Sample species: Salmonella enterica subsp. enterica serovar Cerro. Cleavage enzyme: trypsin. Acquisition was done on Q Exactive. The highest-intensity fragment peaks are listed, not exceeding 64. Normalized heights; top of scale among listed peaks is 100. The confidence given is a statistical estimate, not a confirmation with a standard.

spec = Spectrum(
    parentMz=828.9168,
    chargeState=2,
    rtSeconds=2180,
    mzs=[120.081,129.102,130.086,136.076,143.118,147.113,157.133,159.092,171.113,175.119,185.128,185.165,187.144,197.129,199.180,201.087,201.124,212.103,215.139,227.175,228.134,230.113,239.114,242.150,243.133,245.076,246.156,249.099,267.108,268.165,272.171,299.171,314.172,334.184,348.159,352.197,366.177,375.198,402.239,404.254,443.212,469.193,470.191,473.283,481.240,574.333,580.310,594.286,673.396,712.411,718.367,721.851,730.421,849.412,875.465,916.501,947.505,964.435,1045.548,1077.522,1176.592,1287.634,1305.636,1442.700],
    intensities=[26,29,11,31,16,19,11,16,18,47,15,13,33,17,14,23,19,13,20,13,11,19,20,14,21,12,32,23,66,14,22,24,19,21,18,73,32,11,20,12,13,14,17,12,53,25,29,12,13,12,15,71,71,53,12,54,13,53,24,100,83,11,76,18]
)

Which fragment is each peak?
{"y(9)": 1077.522, "y(10)": 1176.592, "y(11)": 1305.636, "b(3)": 352.197, "y(12)(2+)": 721.851, "internal-HE": 267.108, "y(8)": 964.435, "y(7)": 849.412, "b(4)": 481.240, "y(1)": 175.119, "a(2)": 187.144, "internal-HEV": 366.177, "y(2)": 246.156, "b(5)": 580.310, "internal-EA": 201.087, "internal-HE-H2O": 249.099, "b(3)-H2O": 334.184, "internal-IE": 243.133, "internal-HE-CO": 239.114, "b(2)": 215.139, "y(12)": 1442.700, "b(2)-H2O": 197.129, "y(6)": 718.367, "internal-IEEA": 443.212, "y(3)": 375.198, "y(11)-H2O": 1287.634}

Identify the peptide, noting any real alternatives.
{"TIHEVLDMTIEEAR": "almost certain"}

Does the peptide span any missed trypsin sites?
Zero.